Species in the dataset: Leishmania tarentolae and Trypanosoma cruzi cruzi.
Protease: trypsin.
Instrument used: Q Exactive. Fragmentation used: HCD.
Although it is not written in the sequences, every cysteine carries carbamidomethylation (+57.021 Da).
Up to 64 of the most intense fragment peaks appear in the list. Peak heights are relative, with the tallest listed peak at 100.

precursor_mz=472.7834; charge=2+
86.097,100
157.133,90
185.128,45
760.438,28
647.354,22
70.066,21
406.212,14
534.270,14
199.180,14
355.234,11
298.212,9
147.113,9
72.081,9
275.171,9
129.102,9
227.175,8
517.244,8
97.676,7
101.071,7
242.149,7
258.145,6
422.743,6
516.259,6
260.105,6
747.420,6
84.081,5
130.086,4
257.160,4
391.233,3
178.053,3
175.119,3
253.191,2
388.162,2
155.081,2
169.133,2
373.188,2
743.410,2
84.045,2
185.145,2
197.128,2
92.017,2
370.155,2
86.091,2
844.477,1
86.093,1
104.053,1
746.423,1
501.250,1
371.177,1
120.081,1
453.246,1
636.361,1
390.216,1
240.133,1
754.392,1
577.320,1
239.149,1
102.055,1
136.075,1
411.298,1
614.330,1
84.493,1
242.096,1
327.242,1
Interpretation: ALLLQMQK
Probability: 99%
Modifications: none
Molecular formula: C42H77N11O11S
Calculated monoisotopic mass: 943.5525 Da
Precursor error: -0.2 ppm
Share of listed intensity explained: 82%
Bond coverage: 6 of 7
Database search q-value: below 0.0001
Taxon: Leishmania tarentolae
Stretches of unproven order: A1-L2
Annotation:
imm(Q-NH3)	84.045
imm(K-NH3)	84.081
imm(L/I)	86.097
imm(Q)	101.071
imm(M)	104.053
y1-H2O	129.102
y1-NH3	130.086
y1	147.113
a2	157.133
b2	185.128
int LL-CO	199.180
int LL	227.175
int LQ	242.149
y2-H2O	257.160
y2-NH3	258.145
int QM	260.105
y2	275.171
b3	298.212
int LLQ	355.234
int LQM	373.188
int QMQ	388.162
y3	406.212
b4	411.298
int LQMQ	501.250
y4-H2O	516.259
y4-NH3	517.244
y4	534.270
y5	647.354
y6-NH3	743.410
y6	760.438